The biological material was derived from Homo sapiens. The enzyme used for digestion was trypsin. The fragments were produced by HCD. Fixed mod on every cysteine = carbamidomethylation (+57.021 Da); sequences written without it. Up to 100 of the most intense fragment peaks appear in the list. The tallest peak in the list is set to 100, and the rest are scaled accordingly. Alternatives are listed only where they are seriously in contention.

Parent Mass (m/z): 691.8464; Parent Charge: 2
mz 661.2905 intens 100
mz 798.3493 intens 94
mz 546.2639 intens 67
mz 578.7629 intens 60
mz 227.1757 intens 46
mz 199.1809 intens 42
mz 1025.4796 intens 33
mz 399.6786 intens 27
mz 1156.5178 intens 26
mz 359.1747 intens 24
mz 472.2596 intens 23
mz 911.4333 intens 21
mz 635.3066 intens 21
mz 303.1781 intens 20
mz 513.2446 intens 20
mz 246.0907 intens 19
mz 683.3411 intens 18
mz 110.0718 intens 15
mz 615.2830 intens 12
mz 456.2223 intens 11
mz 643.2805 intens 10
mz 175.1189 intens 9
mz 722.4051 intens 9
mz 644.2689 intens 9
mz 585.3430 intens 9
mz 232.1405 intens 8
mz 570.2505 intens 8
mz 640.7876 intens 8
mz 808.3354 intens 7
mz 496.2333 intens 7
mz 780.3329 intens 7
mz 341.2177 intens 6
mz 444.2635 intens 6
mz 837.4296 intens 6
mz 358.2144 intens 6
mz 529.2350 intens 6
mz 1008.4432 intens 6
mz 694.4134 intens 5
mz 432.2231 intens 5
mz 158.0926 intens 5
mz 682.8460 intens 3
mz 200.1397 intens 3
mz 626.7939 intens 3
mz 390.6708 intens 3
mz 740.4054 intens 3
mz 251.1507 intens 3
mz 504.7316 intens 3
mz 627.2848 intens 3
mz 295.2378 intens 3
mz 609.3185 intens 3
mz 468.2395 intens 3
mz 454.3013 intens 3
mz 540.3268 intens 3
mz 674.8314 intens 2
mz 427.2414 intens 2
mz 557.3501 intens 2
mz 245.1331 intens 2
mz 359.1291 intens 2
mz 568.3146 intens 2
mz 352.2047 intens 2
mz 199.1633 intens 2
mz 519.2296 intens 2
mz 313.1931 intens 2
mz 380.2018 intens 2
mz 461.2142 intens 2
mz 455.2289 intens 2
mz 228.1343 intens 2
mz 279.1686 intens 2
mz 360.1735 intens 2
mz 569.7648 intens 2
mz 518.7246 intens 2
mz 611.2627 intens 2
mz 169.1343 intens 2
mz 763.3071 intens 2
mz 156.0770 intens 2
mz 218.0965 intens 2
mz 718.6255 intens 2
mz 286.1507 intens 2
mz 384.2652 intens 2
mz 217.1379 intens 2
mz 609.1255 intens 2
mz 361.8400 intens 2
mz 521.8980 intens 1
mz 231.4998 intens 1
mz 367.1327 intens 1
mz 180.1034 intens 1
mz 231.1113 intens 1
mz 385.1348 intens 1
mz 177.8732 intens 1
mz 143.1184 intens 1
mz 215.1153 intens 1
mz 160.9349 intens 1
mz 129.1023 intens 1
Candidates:
1. ILMNLHN[Deamidated]NEAGR	almost certain, 99%
Theoretical neutral mass: 1381.6772 Da; Precursor mass error: +0.7 ppm; Share of listed intensity explained: 86%; Backbone bonds with an ion: 11 of 11; From protein: Protein Wnt-5a (WNT5A, P41221); Measured neutral mass: 1381.678 Da
Marked peaks: 175.1189 y1, 232.1405 y2, 303.1781 y3, 432.2231 y4, 546.2639 y5, 661.2905 y6, 798.3493 y7, 399.6786 y7++, 911.4333 y8, 456.2223 y8++, 1025.4796 y9, 513.2446 y9++, 1156.5178 y10, 578.7629 y10++, 635.3066 y11++, 227.1757 b2, 358.2144 b3, 472.2596 b4, 585.3430 b5, 722.4051 b6, 837.4296 b7, 158.0926 y1-NH3, 215.1153 y2-NH3, 286.1507 y3-NH3, 529.2350 y5-NH3, 643.2805 y6-H2O, 644.2689 y6-NH3, 780.3329 y7-H2O, 390.6708 y7-H2O++, 1008.4432 y9-NH3, 504.7316 y9-NH3++, 570.2505 y10-NH3++, 626.7939 y11-NH3++, 455.2289 b4-NH3, 568.3146 b5-NH3, 199.1809 a2, 444.2635 a4, 557.3501 a5, 682.8460 precursor-H2O++, 200.1397 internal-NL-CO, 217.1379 internal-LM-CO, 218.0965 internal-MN-CO, 228.1343 internal-NL, 245.1331 internal-LM, 246.0907 internal-MN, 251.1507 internal-LH, 359.1747 internal-LMN, 496.2333 internal-MNLH, 110.0718 immonium H